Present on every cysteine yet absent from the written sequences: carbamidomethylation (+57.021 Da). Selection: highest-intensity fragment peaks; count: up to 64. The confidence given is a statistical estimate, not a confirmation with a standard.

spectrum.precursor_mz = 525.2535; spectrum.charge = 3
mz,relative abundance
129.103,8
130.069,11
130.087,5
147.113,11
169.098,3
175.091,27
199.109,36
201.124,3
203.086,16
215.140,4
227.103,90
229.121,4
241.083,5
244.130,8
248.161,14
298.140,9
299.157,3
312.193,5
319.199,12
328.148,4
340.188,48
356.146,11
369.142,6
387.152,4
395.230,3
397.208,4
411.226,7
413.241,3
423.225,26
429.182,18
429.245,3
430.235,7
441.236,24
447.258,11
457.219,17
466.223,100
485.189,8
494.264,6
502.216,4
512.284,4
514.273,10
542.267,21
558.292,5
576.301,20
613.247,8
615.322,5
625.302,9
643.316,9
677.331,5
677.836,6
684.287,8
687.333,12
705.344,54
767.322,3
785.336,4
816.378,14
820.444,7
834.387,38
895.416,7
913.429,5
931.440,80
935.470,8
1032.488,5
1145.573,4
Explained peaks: [(147.113, "y1 +K"), (248.161, "y2 +T"), (319.199, "y3 +A"), (447.258, "y4 +Q"), (576.301, "y5 +E"), (705.344, "y6 +E"), (834.387, "y7 +E"), (931.440, "y8 +P"), (466.223, "y8++"), (1032.488, "y9 +T"), (1145.573, "y10 +L"), (203.086, "b2 +MA"), (429.182, "b4 +PE"), (542.267, "b5 +L"), (643.316, "b6 +T"), (129.103, "y1-H2O"), (130.087, "y1-NH3"), (429.245, "y4-H2O"), (430.235, "y4-NH3"), (558.292, "y5-H2O"), (687.333, "y6-H2O"), (816.378, "y7-H2O"), (913.429, "y8-H2O"), (457.219, "y8-H2O++"), (677.331, "y12-H2O++"), (625.302, "b6-H2O"), (175.091, "a2"), (514.273, "a5"), (615.322, "a6"), (169.098, "int(AP)"), (199.109, "int(TP)"), (215.140, "int(LT)"), (227.103, "int(PE)"), (298.140, "int(APE)"), (312.193, "int(LTP)"), (340.188, "int(PEL)"), (356.146, "int(PEE)"), (369.142, "int(EEQ-H2O)"), (387.152, "int(EEQ)"), (411.226, "int(APEL)"), (441.236, "int(PELT)"), (485.189, "int(PEEE)"), (613.247, "int(PEEEQ)"), (684.287, "int(PEEEQA)"), (677.836, "y12-H2O++ isotope")]
Sequences that fit:
1. MAPELTPEEEQATK - high, 99%
Modifications: none | Molecular formula: C66H108N16O26S | Monoisotopic mass: 1572.7341 Da | Precursor error: +2.9 ppm | Matched intensity: 88% | Cleavages seen: 11 of 13 | From protein: Tyrosine-protein phosphatase non-receptor type 9 (PTPN9, P43378) | Observed mass: 1572.739 Da | Order not fixed by the main ion series: M1-A2, P3-E4

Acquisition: The sample derives from Homo sapiens. The fragmentation method was HCD.